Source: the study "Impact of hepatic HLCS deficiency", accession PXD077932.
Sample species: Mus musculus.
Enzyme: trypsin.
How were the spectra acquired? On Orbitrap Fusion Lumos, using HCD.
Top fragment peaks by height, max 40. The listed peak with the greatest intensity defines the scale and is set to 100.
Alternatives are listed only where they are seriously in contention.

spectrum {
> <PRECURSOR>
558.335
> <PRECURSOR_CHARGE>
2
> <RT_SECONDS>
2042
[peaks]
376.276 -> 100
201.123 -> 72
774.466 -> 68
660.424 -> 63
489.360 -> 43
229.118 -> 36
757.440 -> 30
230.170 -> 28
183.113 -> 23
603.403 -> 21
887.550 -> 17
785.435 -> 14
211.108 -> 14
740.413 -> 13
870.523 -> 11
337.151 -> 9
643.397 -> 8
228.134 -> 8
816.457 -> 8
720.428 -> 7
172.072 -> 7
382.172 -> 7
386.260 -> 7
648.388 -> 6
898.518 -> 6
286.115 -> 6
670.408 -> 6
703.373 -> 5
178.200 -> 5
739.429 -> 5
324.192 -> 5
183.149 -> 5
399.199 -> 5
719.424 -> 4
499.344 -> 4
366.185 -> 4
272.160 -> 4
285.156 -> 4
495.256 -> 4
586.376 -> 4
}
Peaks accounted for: 376.276 (y1 +K[TMT6plex]), 489.360 (y2 +I), 603.403 (y3 +N), 660.424 (y4 +G), 774.466 (y5 +N), 887.550 (y6 +I), 229.118 (b2 +EV), 586.376 (y3-NH3), 643.397 (y4-NH3), 757.440 (y5-NH3), 870.523 (y6-NH3), 211.108 (b2-H2O), 324.192 (b3-H2O), 495.256 (b5-H2O), 201.123 (a2), 172.072 (internal NG), 228.134 (internal IN), 285.156 (internal ING), 286.115 (internal NGN), 399.199 (internal INGN), 230.170 (tag ion)
Proposed peptide: EVINGNIK[TMT6plex]
Reliability: 99%
Mods: a TMT 6/10/11-plex tag on K8
Molecular formula: C46[13C]4H87N12[15N]O15
Cleavages seen: 6 of 7
Taxon: Mus musculus
Neutral mass: 1114.655 Da
Residues whose order the peaks leave open: E1-V2